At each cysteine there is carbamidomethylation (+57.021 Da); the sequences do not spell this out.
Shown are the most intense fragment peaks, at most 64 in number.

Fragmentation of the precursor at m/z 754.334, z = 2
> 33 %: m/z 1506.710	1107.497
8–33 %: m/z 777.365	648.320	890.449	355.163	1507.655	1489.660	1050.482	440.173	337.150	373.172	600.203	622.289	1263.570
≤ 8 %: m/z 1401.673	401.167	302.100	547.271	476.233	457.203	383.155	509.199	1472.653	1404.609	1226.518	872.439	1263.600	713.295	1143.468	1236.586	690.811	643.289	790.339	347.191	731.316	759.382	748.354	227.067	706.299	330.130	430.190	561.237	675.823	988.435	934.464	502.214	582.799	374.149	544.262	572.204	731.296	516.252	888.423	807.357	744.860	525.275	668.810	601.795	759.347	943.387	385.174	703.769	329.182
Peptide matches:
1) EDGVGCLETAEEAK: very high
Modifications: only the fixed ones
Chemical formula: C60H98N16O27S
Theoretical neutral mass: 1506.6508 Da
Cleavages seen: 10 of 13
From protein: Myosin-9 (Myh9, Q8VDD5)
Species: Mus musculus
Observed mass: 1506.653 Da
Specificity: one end was not made by the enzyme
Peak annotations:
| m/z | ion |
|---|---|
| 347.191 | y3 |
| 476.233 | y4 |
| 547.271 | y5 |
| 648.320 | y6 |
| 777.365 | y7 |
| 890.449 | y8 |
| 1050.482 | y9 |
| 1107.497 | y10 |
| 1263.600 | y12 |
| 302.100 | b3 |
| 401.167 | b4 |
| 731.296 | b7 |
| 329.182 | y3-H2O |
| 759.347 | y7-H2O |
| 872.439 | y8-H2O |
| 227.067 | b2-H2O |
| 383.155 | b4-H2O |
| 440.173 | b5-H2O |
| 600.203 | b6-H2O |
| 713.295 | b7-H2O |
| 943.387 | b9-H2O |
| 1143.468 | b11-H2O |
| 373.172 | a4 |
| 1507.655 | parent |
| 330.130 | internal AEE |
| 374.149 | internal GVGC |

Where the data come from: The sample was obtained from Mus musculus. Recorded for this sample: material: bone marrow myeloma cells; treatment: immunoprecipitation with anti-YBX1 antibody; extract: YBX1 immunoprecipitate, in-gel trypsin digest. The proteins had been digested by trypsin. Spectra were acquired by CID fragmentation; the instrument was Q Exactive HF.